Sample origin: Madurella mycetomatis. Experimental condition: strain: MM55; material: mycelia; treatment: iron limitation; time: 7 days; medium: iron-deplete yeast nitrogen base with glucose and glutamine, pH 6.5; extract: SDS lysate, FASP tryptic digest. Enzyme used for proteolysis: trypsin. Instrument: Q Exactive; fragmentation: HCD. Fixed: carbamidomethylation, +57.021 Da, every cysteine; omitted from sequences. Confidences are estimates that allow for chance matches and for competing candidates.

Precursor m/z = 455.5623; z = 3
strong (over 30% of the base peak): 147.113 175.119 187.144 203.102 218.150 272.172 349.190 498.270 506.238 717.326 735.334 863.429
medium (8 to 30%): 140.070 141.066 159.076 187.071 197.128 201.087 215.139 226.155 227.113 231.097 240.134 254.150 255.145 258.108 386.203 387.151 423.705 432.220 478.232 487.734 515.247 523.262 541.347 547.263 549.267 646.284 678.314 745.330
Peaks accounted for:
- 147.113: y1 +K
- 218.150: y2 +A
- 349.190: y3 +M
- 478.232: y4 +E
- 549.267: y5 +A
- 678.314: y6 +E
- 735.334: y7 +G
- 863.429: y8 +K
- 432.220: y8 2+
- 547.263: y10 2+ +TE
- 159.076: b2 +GT
- 717.326: y7-H2O
- 423.705: y8-NH3 2+
- 487.734: y9-H2O 2+
- 141.066: b2-H2O
- 254.150: b3-H2O
- 187.071: int. GE
- 187.144: int. TI-CO
- 197.128: int. TI-H2O
- 201.087: int. EA
- 203.102: int. TE-CO
- 215.139: int. TI
- 231.097: int. TE
- 258.108: int. GEA
- 386.203: int. KGEA
- 387.151: int. GEAE
Rank 1: GTITEKGEAEMAK
P(correct): 0.99
PTMs: none; Bond coverage: 10 of 12; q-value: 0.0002; Protein match: 30 kDa heat shock protein (MMYC01_201036, A0A175WDG0); Location: 115-127; Taxon: Madurella mycetomatis; Peptide ends: one end was not made by the enzyme; Order taken from the database: G1-T2, T4-E5